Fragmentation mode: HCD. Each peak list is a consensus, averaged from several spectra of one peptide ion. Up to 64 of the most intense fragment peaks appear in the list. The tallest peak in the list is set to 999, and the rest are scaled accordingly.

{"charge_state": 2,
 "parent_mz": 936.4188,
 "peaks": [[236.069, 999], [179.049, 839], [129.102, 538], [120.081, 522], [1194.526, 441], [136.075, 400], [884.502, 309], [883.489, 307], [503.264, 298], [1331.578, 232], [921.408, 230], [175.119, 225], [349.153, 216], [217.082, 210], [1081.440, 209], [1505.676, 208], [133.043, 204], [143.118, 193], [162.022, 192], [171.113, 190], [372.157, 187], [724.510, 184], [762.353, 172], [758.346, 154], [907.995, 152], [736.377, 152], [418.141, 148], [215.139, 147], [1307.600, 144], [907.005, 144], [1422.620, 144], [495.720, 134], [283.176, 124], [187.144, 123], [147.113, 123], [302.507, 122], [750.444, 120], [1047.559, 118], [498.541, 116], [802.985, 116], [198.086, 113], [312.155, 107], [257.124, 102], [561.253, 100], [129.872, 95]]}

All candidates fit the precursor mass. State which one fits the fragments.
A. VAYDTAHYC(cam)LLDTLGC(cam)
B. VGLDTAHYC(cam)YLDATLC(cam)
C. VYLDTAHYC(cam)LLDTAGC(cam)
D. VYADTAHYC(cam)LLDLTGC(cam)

A, that is, VAYDTAHYC(cam)LLDTLGC(cam). b and y ion matches: 11 for A, 1 for B, 2 for C and 8 for D.

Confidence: very strong, 99%
Peak annotations:
  236.069 y2
  179.049 y1
  1194.526 b10
  136.075 immonium Y
  921.408 b8
  349.153 y3
  217.082 DT internal
  1081.440 b9
  1505.676 b13-H2O
  133.043 immonium C(cam)
  143.118 a2
  171.113 b2
  762.353 b13++
  758.346 b7
  215.139 TL internal
  1307.600 b11
  1422.620 b12
  187.144 TL-CO internal